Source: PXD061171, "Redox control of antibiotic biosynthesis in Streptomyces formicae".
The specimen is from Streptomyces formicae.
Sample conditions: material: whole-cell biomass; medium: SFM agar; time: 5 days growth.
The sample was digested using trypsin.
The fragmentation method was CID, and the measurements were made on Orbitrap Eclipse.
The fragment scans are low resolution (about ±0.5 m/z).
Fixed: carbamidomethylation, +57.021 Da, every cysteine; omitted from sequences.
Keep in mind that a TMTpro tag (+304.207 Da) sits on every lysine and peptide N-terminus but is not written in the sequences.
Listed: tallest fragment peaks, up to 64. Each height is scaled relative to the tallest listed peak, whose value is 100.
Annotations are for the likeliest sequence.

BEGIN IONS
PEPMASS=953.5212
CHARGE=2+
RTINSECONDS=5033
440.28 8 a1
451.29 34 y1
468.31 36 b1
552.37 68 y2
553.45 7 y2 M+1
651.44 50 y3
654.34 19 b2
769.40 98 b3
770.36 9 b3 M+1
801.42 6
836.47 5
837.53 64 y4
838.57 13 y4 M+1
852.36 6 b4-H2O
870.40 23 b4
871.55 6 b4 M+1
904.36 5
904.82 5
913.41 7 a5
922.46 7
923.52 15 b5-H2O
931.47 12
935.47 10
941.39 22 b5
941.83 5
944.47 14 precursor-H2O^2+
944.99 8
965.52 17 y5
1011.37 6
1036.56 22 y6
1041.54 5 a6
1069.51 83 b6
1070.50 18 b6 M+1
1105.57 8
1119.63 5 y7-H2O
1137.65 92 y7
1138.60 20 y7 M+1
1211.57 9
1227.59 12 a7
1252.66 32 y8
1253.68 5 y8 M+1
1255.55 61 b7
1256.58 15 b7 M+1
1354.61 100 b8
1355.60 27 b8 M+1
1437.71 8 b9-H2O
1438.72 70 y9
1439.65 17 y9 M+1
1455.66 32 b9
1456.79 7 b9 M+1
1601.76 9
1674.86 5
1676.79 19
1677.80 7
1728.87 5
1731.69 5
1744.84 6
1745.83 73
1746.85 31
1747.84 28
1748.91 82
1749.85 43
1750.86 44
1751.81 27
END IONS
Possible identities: {"YWDTAQWVTK": 0.99}
Mods: only the fixed ones
Monoisotopic mass: 1905.0282 Da
Precursor error: -0.2 ppm
Bonds covered: 9 of 9
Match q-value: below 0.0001
Measured neutral mass: 1905.028 Da